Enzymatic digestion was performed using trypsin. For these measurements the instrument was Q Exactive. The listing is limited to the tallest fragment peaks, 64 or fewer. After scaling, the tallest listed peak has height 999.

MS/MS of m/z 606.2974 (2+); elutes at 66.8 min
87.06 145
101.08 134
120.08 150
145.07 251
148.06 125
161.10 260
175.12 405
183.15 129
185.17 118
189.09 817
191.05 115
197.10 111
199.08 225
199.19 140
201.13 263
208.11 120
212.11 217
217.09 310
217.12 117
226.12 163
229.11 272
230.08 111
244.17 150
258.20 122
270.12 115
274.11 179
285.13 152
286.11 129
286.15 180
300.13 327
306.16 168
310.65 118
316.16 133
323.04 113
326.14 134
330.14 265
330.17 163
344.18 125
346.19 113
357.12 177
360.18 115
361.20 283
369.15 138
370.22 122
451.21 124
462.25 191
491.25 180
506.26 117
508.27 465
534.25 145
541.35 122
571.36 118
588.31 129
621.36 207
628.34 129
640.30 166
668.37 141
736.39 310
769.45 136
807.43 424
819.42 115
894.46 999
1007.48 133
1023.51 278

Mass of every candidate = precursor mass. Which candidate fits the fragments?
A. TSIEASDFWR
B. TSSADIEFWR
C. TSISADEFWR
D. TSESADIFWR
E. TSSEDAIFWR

D fits best.

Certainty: 99%
Annotated peaks: immonium F = 120.08, y1 = 175.12, b2 = 189.09, int SAD = 274.11, y2-NH3 = 344.18, y5-NH3++ = 360.18, y2 = 361.20, y3-NH3 = 491.25, y3 = 508.27, y4 = 621.36, y5 = 736.39, y6 = 807.43, y7 = 894.46, y8 = 1023.51